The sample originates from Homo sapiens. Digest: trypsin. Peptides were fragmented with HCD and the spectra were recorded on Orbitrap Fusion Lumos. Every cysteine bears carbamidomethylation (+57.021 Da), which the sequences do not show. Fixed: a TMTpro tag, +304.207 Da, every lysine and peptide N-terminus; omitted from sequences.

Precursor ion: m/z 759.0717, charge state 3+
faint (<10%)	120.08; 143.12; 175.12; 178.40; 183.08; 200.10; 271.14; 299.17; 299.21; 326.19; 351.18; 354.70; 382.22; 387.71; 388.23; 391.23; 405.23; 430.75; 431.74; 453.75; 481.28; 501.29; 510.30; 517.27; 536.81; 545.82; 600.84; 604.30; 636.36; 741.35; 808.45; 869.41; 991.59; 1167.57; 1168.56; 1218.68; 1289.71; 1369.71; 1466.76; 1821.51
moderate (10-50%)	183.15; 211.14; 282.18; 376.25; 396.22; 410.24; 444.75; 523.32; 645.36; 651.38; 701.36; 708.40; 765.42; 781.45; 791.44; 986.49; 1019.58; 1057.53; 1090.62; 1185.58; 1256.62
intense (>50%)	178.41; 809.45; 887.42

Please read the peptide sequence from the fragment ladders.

The precursor ion at m/z 759.0717 carries charge 3+, so its neutral mass is 2274.193 Da.

y series (read from the C-terminus; start 19.018, water plus a proton):
y1 175.12: +156.10 = R
y3 388.23: +213.11 = a gap that may be G + R, or N + V (this step gives no order)
y4 517.27: +129.04 = E
y5 604.30: +87.03 = S
y6 701.36: +97.06 = P
y? 887.42: +186.06 = a gap that may be W, or A + D, or E + G (this step gives no order)
y? 986.49: +99.07 = V
y? 1057.53: +71.04 = A
y? 1185.58: +128.05 = Q
y? 1256.62: +71.04 = A
y? 1369.71: +113.09 = L/I
y? 1466.76: +97.05 = P
Interval from the last y ion to the full peptide (MH+): 808.44 = a gap of unknown composition

The b ladder begins at 1.007 (a proton) and is read from the N-terminus:
b1 376.25: +375.24 = A with the terminal +304.21
b2 523.32: +147.07 = F
b3 651.38: +128.06 = Q
b4 708.40: +57.02 = G
b5 809.45: +101.05 = T
b7 1019.58: +210.13 = a gap that may be L/I + P (this step gives no order)
b8 1090.62: +71.04 = A
b9 1218.68: +128.06 = Q
b10 1289.71: +71.03 = A

Sequence with mass gaps: AFQGTPLAQAV(186.06 Da)PSE(213.11 Da)R. L = Leu or Ile.

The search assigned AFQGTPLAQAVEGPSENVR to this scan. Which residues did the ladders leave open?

The gap of 186.06 is EG, calculated 186.064.
The gap of 213.11 is NV, calculated 213.111.
Its calculated mass is 2274.193 Da, and the precursor gives 2274.193.

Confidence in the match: 0.99
Assigned peaks:
| m/z | ion |
|---|---|
| 809.45 | b(5) |
| 887.42 | y(8) |
| 986.49 | y(9) |
| 1057.53 | y(10) |
| 701.36 | y(6) |
| 791.44 | b(5)-H2O |
| 183.15 | internal PL-CO |
| 708.40 | b(4) |
| 410.24 | internal PLAQ |
| 1185.58 | y(11) |
| 651.38 | b(3) |
| 282.18 | internal PLA |
| 523.32 | b(2) |
| 1256.62 | y(12) |
| 1019.58 | b(7) |
| 781.45 | a(5) |
| 1090.62 | b(8) |
| 211.14 | internal PL |
| 376.25 | b(1) |
| 175.12 | y(1) |
| 869.41 | y(8)-H2O |
| 388.23 | y(3) |
| 1168.56 | y(11)-NH3 |
| 481.28 | internal PLAQA |
| 200.10 | internal AQ |
| 1466.76 | y(14) |
| 741.35 | y(7)-NH3 |
| 271.14 | internal AQA |
| 991.59 | a(7) |
| 1167.57 | y(11)-H2O |
| 604.30 | y(5) |
| 1218.68 | b(9) |
| 120.08 | Imm-F |
| 1369.71 | y(13) |
| 351.18 | y(6)++ |
| 299.17 | internal QAV |
| 1289.71 | b(10) |
| 517.27 | y(4) |